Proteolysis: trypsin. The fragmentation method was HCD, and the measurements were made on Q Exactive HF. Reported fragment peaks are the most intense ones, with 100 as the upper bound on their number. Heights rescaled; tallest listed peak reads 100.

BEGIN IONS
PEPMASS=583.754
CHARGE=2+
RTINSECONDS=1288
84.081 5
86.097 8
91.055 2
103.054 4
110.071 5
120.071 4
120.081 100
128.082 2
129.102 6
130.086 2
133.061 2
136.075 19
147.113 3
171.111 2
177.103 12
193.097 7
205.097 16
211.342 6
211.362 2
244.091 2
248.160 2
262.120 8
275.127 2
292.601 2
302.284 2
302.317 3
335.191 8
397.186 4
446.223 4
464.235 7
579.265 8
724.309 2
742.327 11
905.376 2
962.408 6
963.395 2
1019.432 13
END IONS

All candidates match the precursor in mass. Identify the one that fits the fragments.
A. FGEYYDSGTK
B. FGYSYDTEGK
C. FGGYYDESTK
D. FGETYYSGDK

Option C.

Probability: 99%
Labelled peaks: 120.081 (immonium F); 136.075 (immonium Y); 205.097 (b2); 1019.432 (y9); 177.103 (a2); 742.327 (y6); 579.265 (y5); 262.120 (b3); 335.191 (y3); 464.235 (y4); 962.408 (y8); 129.102 (y1-H2O); 84.081 (immonium K-NH3); 446.223 (y4-H2O); 147.113 (y1); 130.086 (y1-NH3); 905.376 (y7); 724.309 (y6-H2O); 248.160 (y2)